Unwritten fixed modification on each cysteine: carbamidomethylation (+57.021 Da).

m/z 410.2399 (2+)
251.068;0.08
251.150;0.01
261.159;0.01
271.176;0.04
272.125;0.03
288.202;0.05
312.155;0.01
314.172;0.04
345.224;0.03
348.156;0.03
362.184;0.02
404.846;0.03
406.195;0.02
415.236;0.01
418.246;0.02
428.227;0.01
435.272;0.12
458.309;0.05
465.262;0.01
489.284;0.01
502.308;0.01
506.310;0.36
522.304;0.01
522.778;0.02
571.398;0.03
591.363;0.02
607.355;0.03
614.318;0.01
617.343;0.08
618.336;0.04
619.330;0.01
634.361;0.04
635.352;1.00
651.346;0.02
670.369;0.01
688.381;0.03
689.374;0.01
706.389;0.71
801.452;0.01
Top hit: LAEAFLR (prob. 65%); else LAEAFIR (prob. 30%)
Measured neutral mass: 818.465 Da
Peak identities, taking the likeliest candidate: FL internal 261.16, y2-NH3 271.18, AEA internal 272.13, y2 288.20, b3 314.17, EAF internal 348.16, y3-NH3 418.25, y3 435.27, y4-NH3 489.28, y4 506.31, y5-H2O 617.34, y5 635.35, y6-H2O 688.38, y6 706.39

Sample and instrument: Taxon: Myxococcus xanthus DK 1622. Sample conditions: strain: DK1622 background; material: cells. Digest: trypsin. How were the spectra acquired? On Orbitrap Exploris 480, using HCD.